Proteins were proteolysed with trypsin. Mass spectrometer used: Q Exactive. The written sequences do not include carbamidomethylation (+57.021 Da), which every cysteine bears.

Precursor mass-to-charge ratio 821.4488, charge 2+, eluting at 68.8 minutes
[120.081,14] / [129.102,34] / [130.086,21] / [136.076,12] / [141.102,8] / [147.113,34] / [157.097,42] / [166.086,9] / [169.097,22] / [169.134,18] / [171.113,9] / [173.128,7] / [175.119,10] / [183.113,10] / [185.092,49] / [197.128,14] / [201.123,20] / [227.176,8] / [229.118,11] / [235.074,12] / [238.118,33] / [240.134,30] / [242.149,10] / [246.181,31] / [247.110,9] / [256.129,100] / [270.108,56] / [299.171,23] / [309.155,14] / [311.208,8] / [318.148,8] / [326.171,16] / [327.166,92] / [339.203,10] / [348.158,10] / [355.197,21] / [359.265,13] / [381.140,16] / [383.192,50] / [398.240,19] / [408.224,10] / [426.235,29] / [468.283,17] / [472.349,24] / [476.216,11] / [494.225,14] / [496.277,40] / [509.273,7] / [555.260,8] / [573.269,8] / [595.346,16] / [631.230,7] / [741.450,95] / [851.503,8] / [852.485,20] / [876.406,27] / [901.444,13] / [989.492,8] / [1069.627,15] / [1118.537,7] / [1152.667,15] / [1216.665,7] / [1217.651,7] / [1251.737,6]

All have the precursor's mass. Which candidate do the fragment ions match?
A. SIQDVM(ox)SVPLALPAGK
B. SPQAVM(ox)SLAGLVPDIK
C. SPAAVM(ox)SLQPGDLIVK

C fits best.

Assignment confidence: 0.99
Annotation:
- y1-18, 129.102
- y1-17, 130.086
- internal PA-28, 141.102
- y1, 147.113
- a2, 157.097
- internal PA, 169.097
- internal AV, 171.113
- internal SL-28, 173.128
- internal SL-18, 183.113
- b2, 185.092
- internal SL, 201.123
- internal LI, 227.176
- internal DL, 229.118
- internal M(ox)S, 235.074
- b3-18, 238.118
- internal PAA, 240.134
- internal LQ, 242.149
- y2, 246.181
- internal VM(ox), 247.110
- b3, 256.129
- internal PGD, 270.108
- a4, 299.171
- b4-18, 309.155
- internal AVM(ox), 318.148
- b4, 327.166
- internal LQP, 339.203
- internal M(ox)SL, 348.158
- y3, 359.265
- internal PGDL, 383.192
- a5, 398.240
- b5-18, 408.224
- b5, 426.235
- y4, 472.349
- internal M(ox)SLQ, 476.216
- internal PGDLI, 496.277
- b6-64, 509.273
- b6-18, 555.260
- b6, 573.269
- internal PGDLIV, 595.346
- y7, 741.450
- y8-18, 851.503
- y8-17, 852.485
- b9, 901.444
- y10, 1069.627
- y11-64, 1152.667
- y11, 1216.665
- y12-64, 1251.737